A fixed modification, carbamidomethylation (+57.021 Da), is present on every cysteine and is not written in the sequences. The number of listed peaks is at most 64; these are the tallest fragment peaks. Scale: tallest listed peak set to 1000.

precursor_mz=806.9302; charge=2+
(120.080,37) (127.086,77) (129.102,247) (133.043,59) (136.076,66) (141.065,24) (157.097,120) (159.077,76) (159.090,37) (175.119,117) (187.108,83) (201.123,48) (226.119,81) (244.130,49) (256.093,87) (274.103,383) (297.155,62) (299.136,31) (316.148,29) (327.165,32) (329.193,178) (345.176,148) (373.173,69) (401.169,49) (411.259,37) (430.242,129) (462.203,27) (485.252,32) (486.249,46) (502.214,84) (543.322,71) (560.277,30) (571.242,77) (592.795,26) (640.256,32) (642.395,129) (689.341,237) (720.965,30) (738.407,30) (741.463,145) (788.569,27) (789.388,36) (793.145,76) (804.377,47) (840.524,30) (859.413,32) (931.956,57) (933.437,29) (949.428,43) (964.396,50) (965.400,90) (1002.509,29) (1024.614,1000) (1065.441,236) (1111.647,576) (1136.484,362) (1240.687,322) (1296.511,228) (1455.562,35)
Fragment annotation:
175.119 → y1
329.193 → y3
430.242 → y4
543.322 → y5
642.395 → y6
741.463 → y7
840.524 → y8
1024.614 → y10
1111.647 → y11
1240.687 → y12
159.077 → b2
274.103 → b3
373.173 → b4
502.214 → b5
141.065 → b2-H2O
256.093 → b3-H2O
571.242 → b6-H2O
345.176 → a4
187.108 → internal-SV
316.148 → internal-VES
401.169 → internal-ESPS
411.259 → internal-VLTP
Sequences that fit: {"ASDVESPSVVVLTPGR": 0.99}
PTMs: none
Formula: C69H117N19O25
Theoretical neutral mass: 1611.8468 Da
Mass error: -0.6 ppm
Bonds covered: 12 of 15
Observed mass: 1611.846 Da
Residues whose order the peaks leave open: A1-S2, P7-S8, P14-G15

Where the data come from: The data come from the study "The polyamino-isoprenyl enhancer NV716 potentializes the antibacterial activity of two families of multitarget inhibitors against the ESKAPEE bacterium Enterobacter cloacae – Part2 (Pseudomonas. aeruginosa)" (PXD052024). The material is from Pseudomonas aeruginosa BWHPSA046. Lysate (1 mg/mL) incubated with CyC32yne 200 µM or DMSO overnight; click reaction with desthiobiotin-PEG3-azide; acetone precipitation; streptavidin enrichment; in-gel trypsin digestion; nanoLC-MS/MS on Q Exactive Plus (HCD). Sample details: strain: PAO1; material: total cell lysate; extract: streptavidin enrichment of desthiobiotin-clicked proteins. The digest was prepared with trypsin. The peptides were measured on Q Exactive Plus. Multiply charged fragments may be listed at their singly charged m/z, since the data were charge-deconvoluted.